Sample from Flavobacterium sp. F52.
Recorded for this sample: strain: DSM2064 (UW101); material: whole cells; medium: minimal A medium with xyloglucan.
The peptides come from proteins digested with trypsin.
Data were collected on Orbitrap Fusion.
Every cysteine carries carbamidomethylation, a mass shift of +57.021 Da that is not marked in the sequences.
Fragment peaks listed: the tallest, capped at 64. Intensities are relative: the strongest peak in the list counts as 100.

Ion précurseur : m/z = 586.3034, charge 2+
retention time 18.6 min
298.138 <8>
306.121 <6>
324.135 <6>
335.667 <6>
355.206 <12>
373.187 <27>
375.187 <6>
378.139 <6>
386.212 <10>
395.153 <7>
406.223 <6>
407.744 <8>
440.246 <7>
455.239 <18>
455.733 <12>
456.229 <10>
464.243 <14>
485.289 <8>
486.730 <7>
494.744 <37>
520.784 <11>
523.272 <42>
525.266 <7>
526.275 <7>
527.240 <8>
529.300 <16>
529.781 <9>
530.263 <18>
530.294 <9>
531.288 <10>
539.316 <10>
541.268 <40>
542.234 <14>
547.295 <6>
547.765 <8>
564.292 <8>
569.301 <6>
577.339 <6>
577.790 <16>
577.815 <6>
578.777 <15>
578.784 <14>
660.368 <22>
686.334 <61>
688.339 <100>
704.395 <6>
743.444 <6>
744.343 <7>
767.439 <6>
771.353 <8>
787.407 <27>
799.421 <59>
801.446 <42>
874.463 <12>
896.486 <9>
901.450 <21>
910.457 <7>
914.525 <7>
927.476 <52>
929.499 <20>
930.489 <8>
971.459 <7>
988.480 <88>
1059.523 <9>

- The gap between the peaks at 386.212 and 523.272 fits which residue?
  The separation is 137.060, consistent with histidine (H) at residue mass 137.059.

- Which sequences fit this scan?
  1) MIQIYHNPR (high)

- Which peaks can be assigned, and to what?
  373.187 [b3], 386.212 [y3], 455.733 [y7-NH3^2], 464.243 [y7^2], 520.784 [y8^2], 523.272 [y4], 577.790 [precursor-NH3^2], 686.334 [y5], 799.421 [y6], 910.457 [y7-NH3], 927.476 [y7]
Probable second peptide in the scan: AISNVFGEHAK, 2+, precursor 586.80. Ions: 355.206 [y3], 541.268 [y5], 688.339 [y6], 787.407 [y7], 901.450 [y8], 988.480 [y9]